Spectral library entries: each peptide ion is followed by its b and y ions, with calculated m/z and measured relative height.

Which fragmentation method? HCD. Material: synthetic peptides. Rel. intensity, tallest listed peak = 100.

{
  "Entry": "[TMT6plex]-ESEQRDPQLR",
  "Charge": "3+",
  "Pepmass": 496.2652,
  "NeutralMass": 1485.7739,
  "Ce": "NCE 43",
  "peaks": [[703.346, 7, "b4"], [628.341, 5, "y5"], [600.296, 9, "b8 2+"], [575.287, 27, "b3"], [564.791, 3, "y9 2+"], [536.267, 4, "b7 2+"], [513.314, 100, "y4"], [487.741, 35, "b6 2+"], [456.754, 9, "y7 2+"], [446.245, 22, "b2"], [430.227, 9, "b5 2+"], [416.262, 4, "y3"], [359.213, 18, "b1"], [288.203, 7, "y2"], [257.161, 4, "y4 2+"], [175.119, 45, "y1"]]
}

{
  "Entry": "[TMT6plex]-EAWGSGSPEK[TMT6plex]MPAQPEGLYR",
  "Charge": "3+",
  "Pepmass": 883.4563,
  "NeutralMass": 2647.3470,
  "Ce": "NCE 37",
  "peaks": [[1237.625, 14, "b19 2+"], [1161.572, 25, "y10"], [1145.578, 15, "y19 2+"], [1130.532, 16, "b9"], [1110.059, 12, "y18 2+"], [1099.551, 9, "b17 2+"], [1071.041, 10, "b16 2+"], [1030.532, 100, "y9"], [1017.020, 20, "y17 2+"], [988.509, 9, "y16 2+"], [957.993, 37, "b14 2+"], [944.993, 12, "y15 2+"], [933.479, 11, "y8"], [916.482, 9, "y14 2+"], [904.436, 38, "b7"], [893.964, 26, "b13 2+"], [872.966, 34, "y13 2+"], [862.442, 21, "y7"], [858.445, 7, "b12 2+"], [817.404, 16, "b6"], [809.919, 62, "b11 2+"], [759.919, 30, "y11 2+"], [744.398, 95, "b10 2+"], [734.383, 70, "y6"], [673.351, 21, "b4"], [637.330, 4, "y5"], [616.329, 36, "b3"], [508.288, 77, "y4"], [430.250, 90, "b2"], [359.213, 93, "b1"], [338.182, 12, "y2"], [175.119, 53, "y1"]]
}

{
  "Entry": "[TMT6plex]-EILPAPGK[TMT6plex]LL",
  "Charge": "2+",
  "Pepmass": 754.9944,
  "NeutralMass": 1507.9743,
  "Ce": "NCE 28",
  "peaks": [[1150.776, 10, "y9"], [1037.692, 15, "y8"], [924.608, 87, "y7"], [827.555, 5, "y6"], [756.518, 37, "y5"], [753.471, 23, "b5"], [689.447, 31, "b9 2+"], [632.905, 18, "b8 2+"], [585.381, 100, "b3"], [519.350, 2, "y8 2+"], [472.297, 34, "b2"], [462.808, 3, "y7 2+"], [359.213, 25, "b1"]]
}